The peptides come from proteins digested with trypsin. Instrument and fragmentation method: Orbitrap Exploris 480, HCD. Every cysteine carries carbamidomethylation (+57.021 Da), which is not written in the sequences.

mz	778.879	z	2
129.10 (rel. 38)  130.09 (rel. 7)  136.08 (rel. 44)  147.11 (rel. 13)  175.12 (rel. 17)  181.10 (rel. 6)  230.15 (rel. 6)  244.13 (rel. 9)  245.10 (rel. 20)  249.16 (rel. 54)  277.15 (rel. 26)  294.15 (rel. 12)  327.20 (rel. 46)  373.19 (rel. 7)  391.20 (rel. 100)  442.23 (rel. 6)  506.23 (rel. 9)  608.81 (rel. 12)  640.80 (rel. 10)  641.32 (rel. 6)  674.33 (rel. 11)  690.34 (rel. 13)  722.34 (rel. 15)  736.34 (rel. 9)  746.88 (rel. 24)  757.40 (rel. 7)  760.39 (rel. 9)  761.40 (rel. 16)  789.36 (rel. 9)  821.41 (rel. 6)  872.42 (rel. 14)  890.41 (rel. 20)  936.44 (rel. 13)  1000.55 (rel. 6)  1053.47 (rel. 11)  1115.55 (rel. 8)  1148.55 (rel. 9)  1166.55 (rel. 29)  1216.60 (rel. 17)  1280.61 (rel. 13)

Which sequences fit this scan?
IYTDKDTTLDPM(ox)K (prob. 99%)

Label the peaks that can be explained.
129.10 [y1-H2O], 130.09 [y1-NH3], 136.08 [Y immonium], 147.11 [y1], 230.15 [y2-CH4SO], 244.13 [internal DK], 245.10 [internal PM(ox)], 249.16 [a2], 277.15 [b2], 294.15 [y2], 327.20 [y3-CH4SO], 373.19 [y3-H2O], 391.20 [y3], 442.23 [y4-CH4SO], 506.23 [y4], 608.81 [y11-CH4SO²⁺], 640.80 [y11²⁺], 690.34 [y12-CH4SO²⁺], 722.34 [y12²⁺], 736.34 [b6], 746.88 [p-CH4SO²⁺], 821.41 [y7], 936.44 [y8], 1148.55 [b10-H2O], 1166.55 [b10], 1216.60 [y11-CH4SO], 1280.61 [y11]

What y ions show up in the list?
y1, y2, y3, y4, y7, y8, y11 and y12.

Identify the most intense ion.
The peak at m/z 391.20 comes from y3, that is, the last 3 residues (PMK), charge 1+.

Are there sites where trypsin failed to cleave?
1, after K5.